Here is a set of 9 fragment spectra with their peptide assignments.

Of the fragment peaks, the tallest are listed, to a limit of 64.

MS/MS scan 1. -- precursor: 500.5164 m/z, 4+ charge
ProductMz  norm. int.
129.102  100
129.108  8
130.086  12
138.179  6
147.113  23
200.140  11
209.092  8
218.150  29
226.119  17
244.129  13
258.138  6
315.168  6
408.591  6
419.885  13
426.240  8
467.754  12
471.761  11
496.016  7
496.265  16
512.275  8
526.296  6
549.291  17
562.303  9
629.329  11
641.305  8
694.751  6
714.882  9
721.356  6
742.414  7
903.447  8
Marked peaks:
y1 +K: 147.113
y2 +A: 218.150
y5 +TTE: 549.291
y11²⁺: 629.329
y11³⁺: 419.885
y15³⁺: 562.303
y17⁴⁺ +KA: 471.761
b2 +DK: 244.129
b3 +A: 315.168
b7: 742.414
y1-H2O: 129.102
y1-NH3: 130.086
y2-H2O: 200.140
y8-NH3: 903.447
b2-H2O: 226.119
b4-NH3: 426.240
p-H2O⁴⁺: 496.016
p-NH3⁴⁺: 496.265
Suggested sequence: DKAKEIGHSIQDKTTEAK
Assignment confidence: 90%
Chemical formula: C84H143N25O31
Error: -0.8 ppm
Backbone bonds with an ion: 7 of 17
Neutral mass: 1998.036 Da
Stretches of unproven order: K4-G7, H8-K13, T14-E16

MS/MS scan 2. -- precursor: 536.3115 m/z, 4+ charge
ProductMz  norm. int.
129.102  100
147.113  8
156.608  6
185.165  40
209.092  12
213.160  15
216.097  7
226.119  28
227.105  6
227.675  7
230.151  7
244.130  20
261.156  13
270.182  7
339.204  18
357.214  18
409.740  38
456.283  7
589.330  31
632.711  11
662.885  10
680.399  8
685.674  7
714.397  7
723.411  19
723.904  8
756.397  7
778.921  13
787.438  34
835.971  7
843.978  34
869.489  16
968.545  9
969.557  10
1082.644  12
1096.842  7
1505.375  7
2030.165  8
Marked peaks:
y1 +K: 147.113
y2 +N: 261.156
y5 +SQL: 589.330
y7²⁺ +TK: 409.740
y13²⁺: 723.411
y14²⁺ +Q: 787.438
y15²⁺ +I: 843.978
b2 +DK: 244.130
b3 +L: 357.214
b4 +V: 456.283
b12²⁺: 662.885
y1-H2O: 129.102
y13-H2O²⁺: 714.397
y14-NH3²⁺: 778.921
b2-H2O: 226.119
b2-NH3: 227.105
b3-H2O: 339.204
b6-NH3: 680.399
internal LV-CO: 185.165
internal LV: 213.160
internal QS: 216.097
internal TK: 230.151
Suggested sequence: DKLVIQSGRLVDTKSQLNK
Assignment confidence: 99%
Chemical formula: C92H164N28O30
Error: +0.0 ppm
Backbone bonds with an ion: 9 of 18
Neutral mass: 2141.217 Da
Stretches of unproven order: D1-K2, S7-D12, T13-K14, S15-L17

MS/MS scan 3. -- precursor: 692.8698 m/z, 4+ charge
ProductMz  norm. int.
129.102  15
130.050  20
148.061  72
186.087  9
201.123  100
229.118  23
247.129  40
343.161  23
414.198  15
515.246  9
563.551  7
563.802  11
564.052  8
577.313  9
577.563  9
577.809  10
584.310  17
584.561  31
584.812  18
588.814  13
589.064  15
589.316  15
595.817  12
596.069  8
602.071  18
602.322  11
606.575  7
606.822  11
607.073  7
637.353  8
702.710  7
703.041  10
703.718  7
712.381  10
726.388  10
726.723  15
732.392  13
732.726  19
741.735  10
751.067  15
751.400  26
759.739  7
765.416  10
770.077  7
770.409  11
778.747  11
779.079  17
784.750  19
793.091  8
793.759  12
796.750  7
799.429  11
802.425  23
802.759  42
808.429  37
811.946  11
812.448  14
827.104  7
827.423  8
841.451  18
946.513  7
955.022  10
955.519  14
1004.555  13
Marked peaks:
y1 +E: 148.061
y2 +V: 247.129
b2 +DI: 229.118
b3 +N: 343.161
b4 +A: 414.198
b5 +T: 515.246
b13²⁺: 712.381
b15²⁺ +AK: 811.946
b21³⁺: 751.067
b22³⁺ +T: 784.750
b23³⁺ +A: 808.429
b24³⁺ +V: 841.451
y1-H2O: 130.050
a2: 201.123
b21³⁺ 13C: 751.400
b15²⁺ 13C: 812.448
Suggested sequence: DINATPKEGRVIEAKSVFTGHTAVVE
Assignment confidence: 90%
Chemical formula: C121H198N34O40
Error: -0.1 ppm
Backbone bonds with an ion: 11 of 25
Neutral mass: 2767.450 Da
Stretches of unproven order: D1-I2, P6-E13, A14-K15, S16-H21

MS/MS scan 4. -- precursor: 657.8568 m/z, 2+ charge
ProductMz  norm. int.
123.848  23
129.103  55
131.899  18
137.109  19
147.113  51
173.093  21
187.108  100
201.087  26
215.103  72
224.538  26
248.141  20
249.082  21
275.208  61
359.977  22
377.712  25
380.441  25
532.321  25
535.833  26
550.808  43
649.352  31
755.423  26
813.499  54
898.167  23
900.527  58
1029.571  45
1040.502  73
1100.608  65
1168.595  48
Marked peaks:
y1 +K: 147.113
y2 +K: 275.208
y7: 813.499
y8 +S: 900.527
y9 +E: 1029.571
y10 +A: 1100.608
y10²⁺: 550.808
b2 +DV: 215.103
b10: 1040.502
b11 +K: 1168.595
y1-H2O: 129.103
a2: 187.108
internal AE-CO: 173.093
internal AE: 201.087
Suggested sequence: DVAESPLRGDKK
Assignment confidence: 99%
Chemical formula: C55H95N17O20
Error: +3.9 ppm
Backbone bonds with an ion: 6 of 11
Neutral mass: 1313.699 Da
Stretches of unproven order: D1-V2, P6-D10

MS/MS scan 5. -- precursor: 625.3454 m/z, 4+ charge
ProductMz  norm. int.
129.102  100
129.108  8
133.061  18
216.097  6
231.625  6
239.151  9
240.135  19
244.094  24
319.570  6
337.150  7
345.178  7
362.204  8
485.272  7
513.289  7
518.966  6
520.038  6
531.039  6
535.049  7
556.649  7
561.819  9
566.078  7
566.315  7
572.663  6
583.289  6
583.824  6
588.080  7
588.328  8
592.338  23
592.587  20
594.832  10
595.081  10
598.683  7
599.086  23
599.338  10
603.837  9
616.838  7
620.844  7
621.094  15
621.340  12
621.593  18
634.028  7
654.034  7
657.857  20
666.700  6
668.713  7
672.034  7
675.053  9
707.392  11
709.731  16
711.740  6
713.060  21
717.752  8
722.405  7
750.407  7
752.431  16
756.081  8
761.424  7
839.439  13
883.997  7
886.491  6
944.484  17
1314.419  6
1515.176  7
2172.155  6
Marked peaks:
y3 +QKS: 362.204
y8: 944.484
y11²⁺ +IEK: 657.857
y17³⁺: 672.034
y18³⁺ +L: 709.731
y19³⁺ +K: 752.431
b2 +DQ: 244.094
b4 +KL: 485.272
b13³⁺: 518.966
b15²⁺ +PD: 883.997
b18³⁺ +RVD: 713.060
y3-NH3: 345.178
b10-H2O²⁺: 583.824
a2: 216.097
p-H2O⁴⁺: 620.844
p-NH3⁴⁺: 621.094
internal PDRVD: 583.289
p-NH3⁴⁺ 13C: 621.340
p-NH3⁴⁺ 13C2: 621.593
Suggested sequence: DQKLDKTNIKIEKPDRVDQKS
Assignment confidence: 90%
Chemical formula: C106H184N32O37
Error: +1.0 ppm
Backbone bonds with an ion: 7 of 20
Neutral mass: 2497.352 Da
Stretches of unproven order: D1-Q2, D5-K10, I11-K13, P14-D15, R16-D18, Q19-S21

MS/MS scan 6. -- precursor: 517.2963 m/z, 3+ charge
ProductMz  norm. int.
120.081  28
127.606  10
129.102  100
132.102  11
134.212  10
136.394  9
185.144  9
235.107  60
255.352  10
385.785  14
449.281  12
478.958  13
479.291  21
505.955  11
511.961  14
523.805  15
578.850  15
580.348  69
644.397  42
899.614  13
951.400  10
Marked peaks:
y1 +L: 132.102
y6²⁺: 385.785
y7 +E: 899.614
y9²⁺ +ME: 580.348
y10²⁺ +K: 644.397
y11³⁺ +F: 478.958
a2: 235.107
imm. F: 120.081
y11³⁺ 13C: 479.291
Suggested sequence: DFKMEEIKRLKL
Assignment confidence: 90%
Chemical formula: C70H120N18O19S
Error: -1.7 ppm
Backbone bonds with an ion: 6 of 11
Neutral mass: 1548.867 Da
Stretches of unproven order: M4-E5, I7-K11

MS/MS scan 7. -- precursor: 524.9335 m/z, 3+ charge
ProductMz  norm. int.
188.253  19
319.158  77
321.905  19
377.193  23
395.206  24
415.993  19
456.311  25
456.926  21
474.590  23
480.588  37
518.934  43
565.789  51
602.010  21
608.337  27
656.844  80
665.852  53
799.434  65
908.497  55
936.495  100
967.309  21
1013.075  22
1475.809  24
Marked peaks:
y6²⁺: 319.158
b7: 799.434
b8 +H: 936.495
b10²⁺ +HG: 565.789
b12²⁺ +LS: 665.852
b12-H2O²⁺: 656.844
a8: 908.497
p-H2O³⁺: 518.934
internal HGLS: 395.206
Suggested sequence: DELRTLAHHGLSHS
Assignment confidence: 90%
Chemical formula: C66H105N23O22
Error: -1.1 ppm
Backbone bonds with an ion: 4 of 13
Neutral mass: 1571.779 Da
Stretches of unproven order: D1-A7, H9-G10, L11-S12, H13-S14

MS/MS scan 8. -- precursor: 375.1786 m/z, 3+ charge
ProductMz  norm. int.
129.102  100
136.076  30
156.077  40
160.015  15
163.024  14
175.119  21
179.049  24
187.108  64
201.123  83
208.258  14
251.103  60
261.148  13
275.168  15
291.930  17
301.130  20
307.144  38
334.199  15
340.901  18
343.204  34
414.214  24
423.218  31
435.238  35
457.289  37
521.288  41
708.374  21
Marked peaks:
y1 +C[+57.0215]: 179.049
y2 +K: 307.144
y3 +K: 435.238
y6 +SSV: 708.374
y7²⁺ +H: 423.218
y7-H2O²⁺: 414.214
a2: 251.103
imm. Y: 136.076
Suggested sequence: DYHSSVKKC[+57.0215]
Assignment confidence: 99%
Chemical formula: C47H74N14O16S
Error: +1.0 ppm
Backbone bonds with an ion: 5 of 8
Neutral mass: 1122.514 Da
Stretches of unproven order: D1-Y2, S4-V6

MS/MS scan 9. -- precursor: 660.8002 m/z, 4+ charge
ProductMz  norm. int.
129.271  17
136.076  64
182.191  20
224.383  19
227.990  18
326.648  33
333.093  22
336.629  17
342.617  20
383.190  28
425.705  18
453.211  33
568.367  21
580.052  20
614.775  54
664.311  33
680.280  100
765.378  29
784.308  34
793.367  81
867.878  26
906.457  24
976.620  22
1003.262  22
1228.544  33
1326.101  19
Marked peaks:
y4: 453.211
y7 +GNC[+57.0215]: 784.308
y11: 1228.544
y11²⁺: 614.775
y12²⁺ +V: 664.311
y15²⁺ +EDY: 867.878
b5: 680.280
b6 +L: 793.367
b7 +L: 906.457
a6: 765.378
imm. Y: 136.076
Suggested sequence: DMRNYLLEDYVSQTKGNC[+57.0215]PHAE
Assignment confidence: 90%
Chemical formula: C111H170N32O39S2
Error: -1.0 ppm
Backbone bonds with an ion: 7 of 21
Neutral mass: 2639.172 Da
Stretches of unproven order: D1-Y5, E8-Y10, S12-K15, G16-C18, P19-E22

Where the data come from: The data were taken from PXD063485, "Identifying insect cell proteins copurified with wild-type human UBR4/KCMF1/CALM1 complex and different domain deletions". The sample was obtained from Trichoplusia ni. Conditions of this sample: strain: High Five cells; material: purified recombinant human UBR4/KCMF1/CALM1 complex with copurified insect proteins; extract: HisTrap affinity and size-exclusion purification. Digestion of the proteins employed Asp-N. Recorded with HCD fragmentation (instrument: Orbitrap Exploris 480).